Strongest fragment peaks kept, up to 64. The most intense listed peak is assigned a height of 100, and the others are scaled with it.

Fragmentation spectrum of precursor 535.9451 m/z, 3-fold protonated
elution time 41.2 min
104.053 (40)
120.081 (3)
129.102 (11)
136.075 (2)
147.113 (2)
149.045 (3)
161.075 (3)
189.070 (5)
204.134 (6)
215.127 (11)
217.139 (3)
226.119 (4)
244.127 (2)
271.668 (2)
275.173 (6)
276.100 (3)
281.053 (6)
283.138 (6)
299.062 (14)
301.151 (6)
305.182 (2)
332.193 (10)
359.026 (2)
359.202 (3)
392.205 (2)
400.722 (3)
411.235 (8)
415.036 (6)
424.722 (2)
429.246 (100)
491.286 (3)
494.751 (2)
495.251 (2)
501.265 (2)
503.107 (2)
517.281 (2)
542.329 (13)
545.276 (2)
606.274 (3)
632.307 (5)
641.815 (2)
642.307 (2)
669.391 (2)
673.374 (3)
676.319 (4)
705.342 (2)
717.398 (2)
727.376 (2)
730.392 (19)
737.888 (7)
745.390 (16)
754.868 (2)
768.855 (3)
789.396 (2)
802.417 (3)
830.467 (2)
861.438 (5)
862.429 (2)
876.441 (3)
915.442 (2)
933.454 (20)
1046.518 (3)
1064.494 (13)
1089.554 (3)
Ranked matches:
  MGSLKDLMGMIPGAGK | confident
Molecular formula: C68H120N18O20S3; Bonds covered: 14 of 15; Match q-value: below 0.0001; Species: Cellulophaga lytica; Observed mass: 1604.813 Da; Order taken from the database: L4-K5
Annotated peaks: y5 at 429.25, immonium M at 104.05, b9 at 933.45, y8 at 730.39, b7 at 745.39, y6 at 542.33, b10 at 1064.49, y5++ at 215.13, y1-H2O at 129.10, y4 at 332.19, y15++ at 737.89, y2 at 204.13, int. PGAG at 283.14, y3 at 275.17, b6 at 632.31, y9 at 861.44, b2 at 189.07, int. PGA at 226.12, a2 at 161.08, y7 at 673.37, y11 at 1089.55, b8 at 876.44, b3 at 276.10, b9-H2O at 915.44, y11++ at 545.28, a7 at 717.40, b5 at 517.28, b7-H2O at 727.38, y1 at 147.11, y6++ at 271.67

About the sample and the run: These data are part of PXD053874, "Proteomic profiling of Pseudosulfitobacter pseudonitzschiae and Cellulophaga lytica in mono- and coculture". The study's record names Cellulophaga lytica and Pseudosulfitobacter pseudonitzschiae. Sample conditions: material: cells from agar colonies; medium: RMAR agar (1.2% agar). Protease: trypsin. Acquisition: HCD on Orbitrap Exploris 480.